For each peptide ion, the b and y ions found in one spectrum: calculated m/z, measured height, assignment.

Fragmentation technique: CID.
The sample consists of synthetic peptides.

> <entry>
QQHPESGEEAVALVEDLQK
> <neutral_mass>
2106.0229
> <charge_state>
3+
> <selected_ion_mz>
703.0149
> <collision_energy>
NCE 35
mz	int	Annotation
246.122	1	b4^2+
257.124	1	b2
275.171	3	y2
354.159	1	b6^2+
366.200	1	y6^2+
388.255	3	y3
394.183	1	b3
422.742	1	y7^2+
447.191	1	b8^2+
458.261	2	y8^2+
491.236	1	b4
503.282	24	y4
507.795	2	y9^2+
511.712	1	b9^2+
543.314	1	y10^2+
547.231	12	b10^2+
596.765	38	b11^2+
607.835	1	y11^2+
620.279	1	b5
632.284	100	b12^2+
632.325	100	y5
672.356	1	y12^2+
688.826	50	b13^2+
731.393	50	y6
738.360	52	b14^2+
744.383	1	y14^2+
764.332	1	b7
802.881	47	b15^2+
844.477	28	y7
857.431	1	y16^2+
860.395	11	b16^2+
893.375	1	b8
915.515	20	y8
916.937	20	b17^2+
925.960	1	y17^2+
980.966	73	b18^2+
1014.583	3	y9
1022.417	1	b9
1085.620	1	y10
1093.454	2	b10
1192.523	1	b11
1214.663	1	y11
1263.560	1	b12
1376.644	1	b13
END

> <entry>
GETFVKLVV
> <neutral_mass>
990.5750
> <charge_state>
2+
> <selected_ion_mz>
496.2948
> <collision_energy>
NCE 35
mz	int	Annotation
187.071	9	b2
217.155	8	y2
279.205	1	y5^2+
288.119	8	b3
330.239	3	y3
352.739	1	y6^2+
388.221	3	b7^2+
403.263	22	y7^2+
435.187	8	b4
437.755	85	b8^2+
458.334	17	y4
467.784	14	y8^2+
534.256	13	b5
557.402	19	y5
662.351	5	b6
704.471	15	y6
775.435	20	b7
805.518	19	y7
874.503	100	b8
934.561	1	y8
END

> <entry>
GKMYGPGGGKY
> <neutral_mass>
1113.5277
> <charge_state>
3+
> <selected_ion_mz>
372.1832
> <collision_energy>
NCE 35
mz	int	Annotation
159.086	1	b3^2+
182.081	5	y1
184.102	1	y3^2+
186.124	9	b2
212.613	6	y4^2+
240.617	1	b4^2+
241.124	1	y5^2+
269.128	3	b5^2+
289.650	100	y6^2+
310.176	2	y2
317.655	30	b6^2+
318.161	77	y7^2+
346.165	17	b7^2+
367.198	3	y3
374.676	1	b8^2+
399.693	18	y8^2+
403.187	1	b9^2+
424.219	31	y4
465.213	26	y9^2+
467.234	5	b10^2+
480.228	24	b4
481.241	73	y5
529.260	2	y10^2+
537.249	47	b5
578.293	5	y6
635.315	2	y7
691.323	2	b7
748.345	1	b8
798.378	1	y8
805.366	1	b9
END